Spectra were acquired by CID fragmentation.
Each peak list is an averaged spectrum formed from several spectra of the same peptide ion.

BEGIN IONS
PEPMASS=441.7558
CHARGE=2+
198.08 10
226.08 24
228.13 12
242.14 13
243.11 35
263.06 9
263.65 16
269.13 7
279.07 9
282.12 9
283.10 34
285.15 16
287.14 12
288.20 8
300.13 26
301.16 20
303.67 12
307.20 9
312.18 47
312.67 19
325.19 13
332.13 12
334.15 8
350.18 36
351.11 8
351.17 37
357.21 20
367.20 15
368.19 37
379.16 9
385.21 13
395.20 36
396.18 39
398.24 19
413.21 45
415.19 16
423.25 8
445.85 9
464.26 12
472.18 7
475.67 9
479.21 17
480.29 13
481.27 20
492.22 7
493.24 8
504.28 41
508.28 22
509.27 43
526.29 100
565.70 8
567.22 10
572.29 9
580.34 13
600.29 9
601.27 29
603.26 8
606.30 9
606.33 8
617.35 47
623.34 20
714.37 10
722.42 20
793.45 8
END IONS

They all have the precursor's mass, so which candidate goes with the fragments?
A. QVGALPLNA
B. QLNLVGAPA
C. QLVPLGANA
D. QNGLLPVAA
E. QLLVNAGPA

D. Matched fragment ions of the b and y series: 3 for A, 2 for B, 2 for C, 8 for D and 2 for E.

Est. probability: 0.99
Peak annotations:
526.29 b5
413.21 b4
509.27 b5-NH3
396.18 b4-NH3
395.20 b4-H2O
243.11 b2
283.10 b3-NH3
300.13 b3
226.08 b2-NH3
508.28 b5-H2O
722.42 b7
357.21 y4
623.34 b6
398.24 int. NGLL
285.15 int. NGL
385.21 a4
242.14 y3-H2O
282.12 b3-H2O
606.33 b6-NH3
793.45 b8